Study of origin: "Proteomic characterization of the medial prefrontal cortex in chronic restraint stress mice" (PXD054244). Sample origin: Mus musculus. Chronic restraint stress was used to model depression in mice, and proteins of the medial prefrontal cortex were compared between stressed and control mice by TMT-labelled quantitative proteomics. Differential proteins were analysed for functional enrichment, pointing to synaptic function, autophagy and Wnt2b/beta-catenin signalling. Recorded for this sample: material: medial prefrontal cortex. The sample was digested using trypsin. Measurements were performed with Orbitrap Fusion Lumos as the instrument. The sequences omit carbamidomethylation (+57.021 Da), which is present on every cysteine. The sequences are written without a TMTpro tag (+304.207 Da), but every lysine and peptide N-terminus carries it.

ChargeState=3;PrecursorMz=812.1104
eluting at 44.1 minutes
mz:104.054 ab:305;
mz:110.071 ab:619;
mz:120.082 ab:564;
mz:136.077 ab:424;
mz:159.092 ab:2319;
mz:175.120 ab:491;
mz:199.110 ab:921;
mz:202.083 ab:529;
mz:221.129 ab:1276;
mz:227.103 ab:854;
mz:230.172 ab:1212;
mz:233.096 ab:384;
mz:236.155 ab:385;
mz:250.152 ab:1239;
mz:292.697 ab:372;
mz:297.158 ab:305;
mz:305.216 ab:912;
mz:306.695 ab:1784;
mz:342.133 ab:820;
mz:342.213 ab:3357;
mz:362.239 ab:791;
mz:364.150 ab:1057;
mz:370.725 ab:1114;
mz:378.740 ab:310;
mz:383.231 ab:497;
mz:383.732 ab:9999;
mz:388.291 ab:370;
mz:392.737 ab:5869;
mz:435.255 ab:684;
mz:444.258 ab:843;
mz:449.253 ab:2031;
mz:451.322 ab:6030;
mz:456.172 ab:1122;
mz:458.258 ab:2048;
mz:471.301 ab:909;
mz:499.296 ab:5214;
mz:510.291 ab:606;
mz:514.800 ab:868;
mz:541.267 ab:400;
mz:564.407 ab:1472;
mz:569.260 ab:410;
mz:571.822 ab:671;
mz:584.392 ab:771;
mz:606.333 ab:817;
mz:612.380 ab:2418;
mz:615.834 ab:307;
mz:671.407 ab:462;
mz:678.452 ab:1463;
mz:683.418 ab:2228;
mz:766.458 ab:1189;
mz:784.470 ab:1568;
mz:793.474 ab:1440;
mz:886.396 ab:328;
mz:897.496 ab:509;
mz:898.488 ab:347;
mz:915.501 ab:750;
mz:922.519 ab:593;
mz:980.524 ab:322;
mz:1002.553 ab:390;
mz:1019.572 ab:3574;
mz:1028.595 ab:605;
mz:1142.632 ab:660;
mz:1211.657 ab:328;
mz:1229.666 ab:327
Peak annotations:
451.322 y1 +K
564.407 y2 +I
678.452 y3 +N
793.474 y4 +D
922.519 y5 +E
1019.572 y6 +P
510.291 y6 2+
362.239 b1 +G
499.296 b2 +H
250.152 b2 2+
612.380 b3 +I
306.695 b3 2+
683.418 b4 +A
342.213 b4 2+
784.470 b5 +T
392.737 b5 2+
915.501 b6 +M
458.258 b6 2+
1028.595 b7 +L
514.800 b7 2+
1142.632 b8 +N
571.822 b8 2+
1229.666 b9 +S
1002.553 y6-NH3
766.458 b5-H2O
383.732 b5-H2O 2+
897.496 b6-H2O
449.253 b6-H2O 2+
1211.657 b9-H2O
606.333 b9-H2O 2+
471.301 a2
584.392 a3
199.110 int PE-CO
202.083 int NS
227.103 int PE
233.096 int TM
342.133 int PED
456.172 int PEDN
569.260 int PEDNI
104.054 imm M
110.071 imm H
159.092 imm W
305.216 whole tag
Sequences that fit:
1. GHIATMLNSWPEDNIK (99%)
Mods: only the fixed ones | Chemical formula: C96[13C]14H174N24[15N]4O31S | Calculated monoisotopic mass: 2433.2972 Da | Precursor error: +5.0 ppm | Bonds covered: 15 of 15 | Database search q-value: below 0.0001 | Protein: NADP-dependent malic enzyme, mitochondrial (Me3, Q8BMF3) | Protein positions: 166-181 | Species: Mus musculus | Observed mass: 2433.309 Da